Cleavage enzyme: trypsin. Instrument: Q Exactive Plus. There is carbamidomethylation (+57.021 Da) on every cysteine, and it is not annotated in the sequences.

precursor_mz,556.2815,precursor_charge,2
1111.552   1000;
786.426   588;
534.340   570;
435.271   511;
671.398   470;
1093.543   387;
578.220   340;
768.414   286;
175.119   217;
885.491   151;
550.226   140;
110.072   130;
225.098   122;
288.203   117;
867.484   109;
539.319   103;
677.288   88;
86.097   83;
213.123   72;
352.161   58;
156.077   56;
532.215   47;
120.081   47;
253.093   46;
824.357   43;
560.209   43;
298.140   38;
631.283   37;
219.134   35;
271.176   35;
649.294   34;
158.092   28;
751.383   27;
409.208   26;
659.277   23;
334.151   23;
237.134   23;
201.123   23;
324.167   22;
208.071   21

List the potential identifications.
- [Gln->pyro-Glu]-QDVDHVFLR - 99%

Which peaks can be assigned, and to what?
175.12: y1; 288.20: y2; 435.27: y3; 534.34: y4; 671.40: y5; 786.43: y6; 885.49: y7; 578.22: b5; 677.29: b6; 824.36: b7; 158.09: y1-NH3; 271.18: y2-NH3; 768.41: y6-H2O; 867.48: y7-H2O; 560.21: b5-H2O; 659.28: b6-H2O; 298.14: a3; 550.23: a5; 649.29: a6; 1111.55: p; 225.10: int DH-CO; 237.13: int HV; 253.09: int DH; 352.16: int VDH; 86.10: imm L/I; 110.07: imm H; 120.08: imm F

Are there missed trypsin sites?
Missed sites: 0.

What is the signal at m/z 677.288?
m/z: 677.288 | Ion: b6 | Description: the first 6 residues (QDVDHV), charge 1+

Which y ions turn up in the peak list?
y1, y2, y3, y4, y5, y6 and y7.

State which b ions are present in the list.
b5, b6 and b7.